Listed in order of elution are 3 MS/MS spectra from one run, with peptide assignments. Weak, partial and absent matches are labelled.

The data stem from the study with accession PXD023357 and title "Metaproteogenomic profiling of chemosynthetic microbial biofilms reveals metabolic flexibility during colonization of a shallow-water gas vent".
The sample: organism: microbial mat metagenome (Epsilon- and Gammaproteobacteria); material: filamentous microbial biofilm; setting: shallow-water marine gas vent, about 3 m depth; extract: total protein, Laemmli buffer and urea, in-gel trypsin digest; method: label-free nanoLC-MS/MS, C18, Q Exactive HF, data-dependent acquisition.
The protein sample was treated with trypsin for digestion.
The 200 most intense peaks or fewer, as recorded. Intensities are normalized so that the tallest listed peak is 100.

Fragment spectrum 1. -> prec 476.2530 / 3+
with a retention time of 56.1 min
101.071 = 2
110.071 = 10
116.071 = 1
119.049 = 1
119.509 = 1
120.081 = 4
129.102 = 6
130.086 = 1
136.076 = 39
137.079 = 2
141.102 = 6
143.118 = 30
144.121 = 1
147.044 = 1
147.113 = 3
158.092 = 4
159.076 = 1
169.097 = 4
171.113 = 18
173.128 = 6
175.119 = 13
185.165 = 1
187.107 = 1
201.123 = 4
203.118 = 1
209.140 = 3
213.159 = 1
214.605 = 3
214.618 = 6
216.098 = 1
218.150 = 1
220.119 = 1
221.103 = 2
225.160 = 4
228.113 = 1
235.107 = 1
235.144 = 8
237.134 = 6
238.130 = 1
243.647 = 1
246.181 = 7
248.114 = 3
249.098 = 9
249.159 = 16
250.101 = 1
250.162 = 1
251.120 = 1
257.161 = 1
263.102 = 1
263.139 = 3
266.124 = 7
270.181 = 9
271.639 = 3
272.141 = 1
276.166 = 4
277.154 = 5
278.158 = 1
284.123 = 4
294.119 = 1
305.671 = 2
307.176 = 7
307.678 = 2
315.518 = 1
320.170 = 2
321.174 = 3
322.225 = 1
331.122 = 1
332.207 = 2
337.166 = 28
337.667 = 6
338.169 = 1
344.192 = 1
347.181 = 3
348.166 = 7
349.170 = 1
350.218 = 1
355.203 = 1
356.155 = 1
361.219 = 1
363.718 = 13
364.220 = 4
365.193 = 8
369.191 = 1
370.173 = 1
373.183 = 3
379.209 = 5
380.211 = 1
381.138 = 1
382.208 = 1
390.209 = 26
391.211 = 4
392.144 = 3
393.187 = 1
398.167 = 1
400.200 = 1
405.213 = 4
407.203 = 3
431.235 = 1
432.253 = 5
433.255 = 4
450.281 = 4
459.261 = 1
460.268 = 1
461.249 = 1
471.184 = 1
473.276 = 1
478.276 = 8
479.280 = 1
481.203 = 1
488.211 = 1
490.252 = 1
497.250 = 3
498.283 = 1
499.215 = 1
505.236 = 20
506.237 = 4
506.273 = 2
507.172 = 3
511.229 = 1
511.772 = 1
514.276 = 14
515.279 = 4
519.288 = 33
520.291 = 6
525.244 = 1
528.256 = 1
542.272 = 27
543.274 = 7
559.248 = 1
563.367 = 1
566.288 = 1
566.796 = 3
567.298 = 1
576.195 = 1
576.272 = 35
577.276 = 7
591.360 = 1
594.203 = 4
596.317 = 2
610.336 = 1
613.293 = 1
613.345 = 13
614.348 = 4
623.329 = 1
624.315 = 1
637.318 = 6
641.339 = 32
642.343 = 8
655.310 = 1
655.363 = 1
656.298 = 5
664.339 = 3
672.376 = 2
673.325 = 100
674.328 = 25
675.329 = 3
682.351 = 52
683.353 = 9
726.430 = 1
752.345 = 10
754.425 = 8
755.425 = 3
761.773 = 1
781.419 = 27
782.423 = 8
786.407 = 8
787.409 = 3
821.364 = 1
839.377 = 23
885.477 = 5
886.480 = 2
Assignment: no peptide assigned
Measured neutral mass: 1425.737 Da

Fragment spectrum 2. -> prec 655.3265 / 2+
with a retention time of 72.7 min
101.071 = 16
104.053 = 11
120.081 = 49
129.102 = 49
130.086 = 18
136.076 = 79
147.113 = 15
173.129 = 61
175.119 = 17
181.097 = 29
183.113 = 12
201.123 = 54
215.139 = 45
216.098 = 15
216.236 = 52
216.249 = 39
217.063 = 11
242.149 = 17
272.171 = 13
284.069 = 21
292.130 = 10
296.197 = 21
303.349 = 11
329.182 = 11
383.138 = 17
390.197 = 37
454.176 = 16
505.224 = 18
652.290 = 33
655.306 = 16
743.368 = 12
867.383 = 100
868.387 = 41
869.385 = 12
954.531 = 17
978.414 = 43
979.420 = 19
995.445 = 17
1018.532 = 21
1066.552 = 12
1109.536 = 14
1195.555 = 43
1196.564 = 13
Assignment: ISLQSQFDNEK as its M+1 isotope, probability 99%
Calculated monoisotopic mass: 1307.6357 Da; Backbone bonds with an ion: 8 of 10; Measured neutral mass: 1308.638 Da (M+1 peak); Residues the ladder does not order: S5-Q6, N9-E10
Ion assignments: imm Q = 101.07; imm F = 120.08; y1-H2O = 129.10; y1-NH3 = 130.09; y1 = 147.11; a2 = 173.13; b2-H2O = 183.11; b2 = 201.12; int(QS) = 216.10; int(LQ) = 242.15; b3-H2O = 296.20; int(SLQ) = 329.18; y3 = 390.20; y4 = 505.22; y5 = 652.29; y7 = 867.38; y7 13C = 868.39; y7 13C2 = 869.39; y8-NH3 = 978.41; y8-NH3 13C = 979.42; y8 = 995.45; y10 = 1195.56; y10 13C = 1196.56

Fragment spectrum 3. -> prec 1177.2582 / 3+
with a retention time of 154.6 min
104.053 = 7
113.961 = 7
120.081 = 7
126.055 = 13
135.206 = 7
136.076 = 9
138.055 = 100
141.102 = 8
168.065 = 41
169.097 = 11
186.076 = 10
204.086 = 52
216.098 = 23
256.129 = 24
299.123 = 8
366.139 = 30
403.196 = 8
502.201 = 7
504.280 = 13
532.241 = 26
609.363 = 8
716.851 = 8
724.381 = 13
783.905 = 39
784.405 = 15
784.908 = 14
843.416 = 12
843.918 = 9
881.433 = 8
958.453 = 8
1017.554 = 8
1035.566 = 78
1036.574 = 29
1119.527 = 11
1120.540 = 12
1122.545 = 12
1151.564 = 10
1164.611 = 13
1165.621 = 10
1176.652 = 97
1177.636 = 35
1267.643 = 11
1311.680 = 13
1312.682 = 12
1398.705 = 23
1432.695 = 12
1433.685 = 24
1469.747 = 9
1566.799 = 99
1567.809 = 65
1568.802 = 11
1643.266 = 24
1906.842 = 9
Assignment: not identified
Measured neutral mass: 3528.753 Da